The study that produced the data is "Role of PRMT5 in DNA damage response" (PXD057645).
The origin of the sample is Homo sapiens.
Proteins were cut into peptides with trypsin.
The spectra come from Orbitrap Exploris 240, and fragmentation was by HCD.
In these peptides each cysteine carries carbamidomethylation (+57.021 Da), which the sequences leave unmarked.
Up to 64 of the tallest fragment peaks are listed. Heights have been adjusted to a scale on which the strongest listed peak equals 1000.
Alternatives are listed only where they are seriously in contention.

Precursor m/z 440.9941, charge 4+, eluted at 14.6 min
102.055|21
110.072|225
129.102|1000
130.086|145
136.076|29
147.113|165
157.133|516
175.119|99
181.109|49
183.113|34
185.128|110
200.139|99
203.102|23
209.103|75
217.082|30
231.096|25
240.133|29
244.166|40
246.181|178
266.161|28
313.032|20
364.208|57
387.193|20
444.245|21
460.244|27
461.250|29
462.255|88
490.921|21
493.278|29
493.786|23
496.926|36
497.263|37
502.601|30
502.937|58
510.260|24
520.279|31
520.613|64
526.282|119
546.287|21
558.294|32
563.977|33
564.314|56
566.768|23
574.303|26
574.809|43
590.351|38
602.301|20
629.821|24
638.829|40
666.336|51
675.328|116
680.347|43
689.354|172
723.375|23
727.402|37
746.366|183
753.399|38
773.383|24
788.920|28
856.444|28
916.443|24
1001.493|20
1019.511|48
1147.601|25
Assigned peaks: y1 (147.113); y2 (246.181); y4 (462.255); y5 (590.351); y6 (727.402); y6++ (364.208); y7 (856.444); y8 (1019.511); y8++ (510.260); y9 (1147.601); y9++ (574.303); y10++ (638.829); y11++ (689.354); y12++ (753.399); y12+++ (502.601); y13++ (788.920); y13+++ (526.282); y14+++ (563.977); b2 (185.128); y1-H2O (129.102); y1-NH3 (130.086); y4-H2O (444.245); y8-H2O (1001.493); y10-H2O++ (629.821); y11-H2O++ (680.347); a2 (157.133); int(AK) (200.139); int(TE-CO) (203.102); int(SE) (217.082); int(TE) (231.096); int(HK) (266.161); imm(E) (102.055); imm(H) (110.072); imm(Y) (136.076); y14+++ isotope (564.314)
Match: ALAKTEKYEHKSEVK
Confidence in the match: 0.99
Chemical formula: C78H129N21O25; Theoretical neutral mass: 1759.9468 Da; Mass error: +0.3 ppm; Explained intensity: 74%; Bond coverage: 13 of 14; Taxon: Homo sapiens